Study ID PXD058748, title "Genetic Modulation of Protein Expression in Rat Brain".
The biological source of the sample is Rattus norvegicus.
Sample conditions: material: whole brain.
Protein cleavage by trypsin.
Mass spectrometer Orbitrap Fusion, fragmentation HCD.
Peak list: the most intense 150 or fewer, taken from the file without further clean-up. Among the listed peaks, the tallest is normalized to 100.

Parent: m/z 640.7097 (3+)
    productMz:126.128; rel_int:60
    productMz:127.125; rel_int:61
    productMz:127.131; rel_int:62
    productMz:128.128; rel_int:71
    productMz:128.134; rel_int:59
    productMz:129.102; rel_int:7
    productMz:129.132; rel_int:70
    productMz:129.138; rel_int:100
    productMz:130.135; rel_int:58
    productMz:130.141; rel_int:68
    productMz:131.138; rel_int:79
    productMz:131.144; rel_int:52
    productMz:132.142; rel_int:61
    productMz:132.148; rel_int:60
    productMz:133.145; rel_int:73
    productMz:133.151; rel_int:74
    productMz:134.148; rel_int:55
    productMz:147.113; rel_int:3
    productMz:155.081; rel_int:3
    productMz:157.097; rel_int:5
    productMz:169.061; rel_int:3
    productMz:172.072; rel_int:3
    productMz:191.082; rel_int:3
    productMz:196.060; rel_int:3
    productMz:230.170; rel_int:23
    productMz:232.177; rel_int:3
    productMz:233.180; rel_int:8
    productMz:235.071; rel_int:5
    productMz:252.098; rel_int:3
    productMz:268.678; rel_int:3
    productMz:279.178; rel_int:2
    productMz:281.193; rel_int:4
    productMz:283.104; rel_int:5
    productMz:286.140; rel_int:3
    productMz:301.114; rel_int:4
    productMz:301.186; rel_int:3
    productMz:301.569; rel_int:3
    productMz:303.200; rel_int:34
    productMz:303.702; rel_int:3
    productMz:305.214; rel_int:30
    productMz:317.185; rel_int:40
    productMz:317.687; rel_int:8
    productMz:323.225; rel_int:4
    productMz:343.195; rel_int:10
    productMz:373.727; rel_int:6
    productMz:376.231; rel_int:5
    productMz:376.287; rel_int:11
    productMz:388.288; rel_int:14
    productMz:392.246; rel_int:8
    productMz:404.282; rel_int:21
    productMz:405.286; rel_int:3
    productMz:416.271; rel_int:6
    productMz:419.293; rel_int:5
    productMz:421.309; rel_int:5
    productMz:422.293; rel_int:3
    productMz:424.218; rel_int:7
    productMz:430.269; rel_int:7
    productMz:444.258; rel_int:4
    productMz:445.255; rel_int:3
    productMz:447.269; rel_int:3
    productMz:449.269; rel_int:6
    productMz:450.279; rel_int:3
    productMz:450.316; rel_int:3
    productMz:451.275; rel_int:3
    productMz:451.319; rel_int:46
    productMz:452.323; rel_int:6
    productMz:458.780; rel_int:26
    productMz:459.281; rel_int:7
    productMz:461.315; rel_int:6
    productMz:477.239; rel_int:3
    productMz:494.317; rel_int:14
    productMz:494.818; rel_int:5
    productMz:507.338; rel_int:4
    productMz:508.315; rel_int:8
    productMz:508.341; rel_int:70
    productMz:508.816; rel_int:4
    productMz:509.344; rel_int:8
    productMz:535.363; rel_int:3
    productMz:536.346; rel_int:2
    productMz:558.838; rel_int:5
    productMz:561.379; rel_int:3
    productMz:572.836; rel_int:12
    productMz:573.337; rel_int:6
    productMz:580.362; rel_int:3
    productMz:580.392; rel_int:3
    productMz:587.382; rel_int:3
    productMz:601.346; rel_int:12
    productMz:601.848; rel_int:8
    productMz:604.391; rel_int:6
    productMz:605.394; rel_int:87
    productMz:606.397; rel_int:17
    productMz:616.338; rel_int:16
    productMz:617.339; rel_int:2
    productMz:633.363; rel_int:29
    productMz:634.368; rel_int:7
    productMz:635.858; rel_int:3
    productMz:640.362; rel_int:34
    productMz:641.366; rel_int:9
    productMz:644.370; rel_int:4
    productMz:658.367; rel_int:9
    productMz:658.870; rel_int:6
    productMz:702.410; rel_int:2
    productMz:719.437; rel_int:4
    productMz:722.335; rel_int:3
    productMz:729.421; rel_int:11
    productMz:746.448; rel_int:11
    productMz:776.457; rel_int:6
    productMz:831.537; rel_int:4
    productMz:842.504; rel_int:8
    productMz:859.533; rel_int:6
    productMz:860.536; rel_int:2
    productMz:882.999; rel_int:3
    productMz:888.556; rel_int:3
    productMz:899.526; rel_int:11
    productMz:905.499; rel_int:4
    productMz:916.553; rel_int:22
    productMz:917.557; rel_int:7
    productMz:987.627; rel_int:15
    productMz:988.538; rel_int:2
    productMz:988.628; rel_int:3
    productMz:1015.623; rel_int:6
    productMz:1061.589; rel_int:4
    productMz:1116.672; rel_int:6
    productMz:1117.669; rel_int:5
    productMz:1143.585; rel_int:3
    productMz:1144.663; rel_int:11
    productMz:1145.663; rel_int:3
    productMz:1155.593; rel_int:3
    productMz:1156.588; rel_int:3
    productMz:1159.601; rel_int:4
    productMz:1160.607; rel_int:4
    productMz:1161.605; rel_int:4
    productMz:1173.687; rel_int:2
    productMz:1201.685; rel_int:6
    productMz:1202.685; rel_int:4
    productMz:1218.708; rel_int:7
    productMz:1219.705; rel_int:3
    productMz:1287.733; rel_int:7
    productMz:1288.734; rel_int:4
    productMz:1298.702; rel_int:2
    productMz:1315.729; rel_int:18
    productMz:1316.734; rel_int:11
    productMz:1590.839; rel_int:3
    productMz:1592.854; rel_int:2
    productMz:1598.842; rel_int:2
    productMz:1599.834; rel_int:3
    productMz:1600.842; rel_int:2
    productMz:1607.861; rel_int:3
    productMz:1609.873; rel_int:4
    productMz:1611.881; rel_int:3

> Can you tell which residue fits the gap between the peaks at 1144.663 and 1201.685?
The interval measures 57.022 and matches glycine (G), residue mass 57.021.

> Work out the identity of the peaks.
451.319  y1 +K(tmtpro)
508.341  y2 +G
605.394  y3 +P
303.200  y3 2+
719.437  y4 +N
776.457  y5 +G
905.499  y6 +E
1061.589  y8 +GV
461.315  b1 +(tmtpro)-R
633.363  b3 +GD
317.185  b3 2+
746.448  b4 +I
373.727  b4 2+
859.533  b5 +I
430.269  b5 2+
916.553  b6 +G
458.780  b6 2+
1015.623  b7 +V
508.315  b7 2+
1144.663  b8 +E
572.836  b8 2+
1201.685  b9 +G
601.346  b9 2+
1315.729  b10 +N
658.367  b10 2+
587.382  y3-H2O
702.410  y4-NH3
616.338  b3-NH3
729.421  b4-NH3
842.504  b5-NH3
899.526  b6-NH3
1298.702  b10-NH3
831.537  a5
888.556  a6
987.627  a7
1116.672  a8
1173.687  a9
1287.733  a10
129.102  GV-CO internal
155.081  PG internal
157.097  GV internal
172.072  GN internal
283.104  EGN-H2O internal
286.140  GDI internal
301.114  EGN internal
305.214  intact tag
126.128  reporter ion
127.125  reporter ion
127.131  reporter ion
128.128  reporter ion
128.134  reporter ion
129.132  reporter ion
129.138  reporter ion
130.135  reporter ion
130.141  reporter ion
131.138  reporter ion
131.144  reporter ion
132.142  reporter ion
132.148  reporter ion
133.145  reporter ion
133.151  reporter ion
134.148  reporter ion
303.702  y3 2+ iso1
317.687  b3 2+ iso1
452.323  y1 iso1
459.281  b6 2+ iso1
508.816  b7 2+ iso1
509.344  y2 iso1
573.337  b8 2+ iso1
601.848  b9 2+ iso1
606.397  y3 iso1
617.339  b3-NH3 iso1
634.368  b3 iso1
658.870  b10 2+ iso1
860.536  b5 iso1
917.557  b6 iso1
988.628  a7 iso1
1117.669  a8 iso1
1145.663  b8 iso1
1202.685  b9 iso1
1288.734  a10 iso1
1316.734  b10 iso1

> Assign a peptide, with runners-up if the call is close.
(tmtpro)-RGDIIGVEGNPGK(tmtpro)
Certainty: 0.99

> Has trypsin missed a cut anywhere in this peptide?
1 missed, following R1.

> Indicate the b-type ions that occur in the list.
b1, b3, b4, b5, b6, b7, b8, b9 and b10.

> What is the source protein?
Lysine--tRNA ligase (Kars1, Q5XIM7), residues 207 to 219 (other genes whose proteins hold it: 1).